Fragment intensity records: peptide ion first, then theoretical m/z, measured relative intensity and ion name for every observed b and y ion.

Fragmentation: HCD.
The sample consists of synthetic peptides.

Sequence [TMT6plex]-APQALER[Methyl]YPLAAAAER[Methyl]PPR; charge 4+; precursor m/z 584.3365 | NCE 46
175.119(0.470) y1+
270.174(0.230) y4++
272.172(0.150) y2+
301.207(1.000) b1+
369.224(0.600) y3+
398.260(0.040) b2+
405.733(0.030) y7++
441.251(0.040) y8++
476.770(0.130) y9++
499.288(0.030) y13+++
505.303(0.260) b7++
526.319(0.460) b3+
533.312(0.120) y10++
539.341(0.040) y4+
542.302(0.030) y14+++
581.838(0.370) y11++
586.835(0.250) b8++
597.356(0.510) b4+
635.361(0.060) b9++
646.362(0.030) y17+++
663.370(0.140) y12++
678.713(0.110) y18+++
691.903(0.240) b10++
710.440(0.140) b5+
727.422(0.220) b11++
739.421(0.050) y6+
762.940(0.130) b12++
798.459(0.060) b13++
810.458(0.030) y7+
839.482(0.150) b6+
881.495(0.050) y8+
952.532(0.070) y9+
1162.669(0.030) y11+

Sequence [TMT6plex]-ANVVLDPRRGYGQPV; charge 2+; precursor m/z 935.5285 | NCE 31
215.139(0.020) y2+
301.207(0.020) b1+
415.250(0.020) b2+
514.319(0.040) b3+
515.283(0.100) y9++
613.387(0.070) b4+
625.880(0.020) b9++
726.471(0.030) b5+
776.405(0.020) y7+
828.463(0.050) b13++
841.498(1.000) b6+
876.989(0.010) b14++
1029.559(0.790) y9+

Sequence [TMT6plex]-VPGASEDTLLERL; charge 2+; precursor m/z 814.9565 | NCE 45
132.102(0.020) y1+
288.203(0.370) y2+
329.239(1.000) b1+
417.246(0.150) y3+
426.291(0.020) b2+
483.313(0.060) b3+
530.330(0.120) y4+
554.350(0.110) b4+
641.382(0.060) b5+
643.414(0.050) y5+
744.461(0.250) y6+
770.425(0.030) b6+
859.488(0.040) y7+
885.452(0.100) b7+
986.499(0.030) b8+
988.531(0.010) y8+
1075.563(0.020) y9+
1099.583(0.010) b9+
1146.600(0.010) y10+
1203.622(0.020) y11+
1300.674(0.080) y12+

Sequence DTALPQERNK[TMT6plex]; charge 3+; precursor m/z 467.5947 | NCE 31
217.082(0.070) b2+
288.119(0.070) b3+
323.714(0.010) y3++
376.276(0.040) y1+
388.235(0.010) y4++
401.203(0.010) b4+
452.264(0.030) y5++
490.319(0.010) y2+
500.790(1.000) y6++
557.333(0.240) y7++
592.851(0.530) y8++

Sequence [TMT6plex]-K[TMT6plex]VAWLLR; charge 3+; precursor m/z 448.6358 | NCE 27
175.119(0.750) y1+
379.270(0.250) b3++
472.310(0.500) b4++
528.852(1.000) b5++
585.394(0.500) b6++

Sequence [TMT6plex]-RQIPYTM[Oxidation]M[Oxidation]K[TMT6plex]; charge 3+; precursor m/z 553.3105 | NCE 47
193.639(0.368) b1++
257.669(1.000) b2++
314.211(0.441) b3++
362.737(0.794) b4++
376.276(0.941) y1+
386.271(0.632) b1+
444.269(0.412) b5++
494.793(0.265) b6++
514.330(0.397) b2+
523.311(0.132) y2+
627.414(0.323) b3+
724.467(0.044) b4+
887.530(0.088) b5+
988.578(0.044) b6+

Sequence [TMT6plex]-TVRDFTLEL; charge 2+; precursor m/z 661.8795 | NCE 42
132.102(0.222) y1+
261.145(0.122) y2+
331.218(0.222) b1+
351.211(1.000) b4++
374.229(0.011) y3+
424.745(0.122) b5++
430.286(0.289) b2+
475.276(0.400) y4+
531.811(0.289) b7++
586.387(0.044) b3+
596.332(0.444) b8++
622.345(0.011) y5+
701.414(0.078) b4+
848.483(0.044) b5+
893.473(0.022) y7+
949.530(0.122) b6+
992.541(0.056) y8+
1062.615(0.056) b7+
1191.657(0.022) b8+

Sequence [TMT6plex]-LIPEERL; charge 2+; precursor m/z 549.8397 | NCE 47
132.102(0.060) y1+
288.203(0.270) y2+
343.254(1.000) b1+
417.246(0.320) y3+
456.338(0.970) b2+
484.292(0.020) b6++
546.288(0.020) y4+
553.391(0.020) b3+
643.341(0.290) y5+
682.434(0.200) b4+
756.425(0.100) y6+
811.476(0.060) b5+

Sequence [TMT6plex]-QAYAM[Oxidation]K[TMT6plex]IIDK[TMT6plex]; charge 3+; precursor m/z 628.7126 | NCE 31
358.229(0.420) b1+
359.239(0.040) y4++
376.276(1.000) y1+
429.266(0.220) b2+
491.303(0.240) y2+
537.868(0.150) y5++
584.333(0.220) b6++
592.329(0.160) b3+
604.387(0.380) y3+
640.875(0.290) b7++
646.904(0.120) y7++
663.366(0.130) b4+
697.418(0.250) b8++
717.471(0.200) y4+
728.436(0.160) y8++
754.931(0.650) b9++
763.954(0.470) y9++

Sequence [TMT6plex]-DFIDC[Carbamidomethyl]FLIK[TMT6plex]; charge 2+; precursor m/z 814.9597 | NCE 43
345.197(1.000) b1+
376.276(0.660) y1+
489.360(0.280) y2+
492.266(0.510) b2+
602.444(0.130) y3+
605.350(0.170) b3+
720.377(0.480) b4+
749.512(0.050) y4+
880.407(0.220) b5+
909.543(0.080) y5+
1024.570(0.040) y6+
1027.476(0.150) b6+
1137.654(0.010) y7+
1140.560(0.090) b7+
1253.644(0.020) b8+
1284.722(0.020) y8+

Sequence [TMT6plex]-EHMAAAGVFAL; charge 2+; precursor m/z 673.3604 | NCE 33
132.102(0.020) y1+
203.139(0.040) y2+
350.207(0.010) y3+
385.197(0.170) b5++
420.715(0.150) b6++
449.226(1.000) b7++
496.272(0.020) b2+
498.760(0.200) b8++
572.295(0.030) b9++
627.312(0.020) b3+
698.349(0.020) b4+
769.386(0.030) b5+
840.424(0.020) b6+
897.445(0.070) b7+
996.513(0.060) b8+

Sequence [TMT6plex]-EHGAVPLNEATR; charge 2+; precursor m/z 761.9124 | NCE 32
175.119(0.420) y1+
347.204(0.420) y3+
359.213(0.930) b1+
496.272(0.480) b2+
553.293(0.180) b3+
582.810(0.200) y11++
624.330(0.650) b4+
723.399(1.000) b5+
800.426(0.960) y7+
899.495(0.240) y8+
933.536(0.130) b7+
970.532(0.160) y9+
1027.553(0.740) y10+
1164.612(1.000) y11+
1176.621(0.180) b9+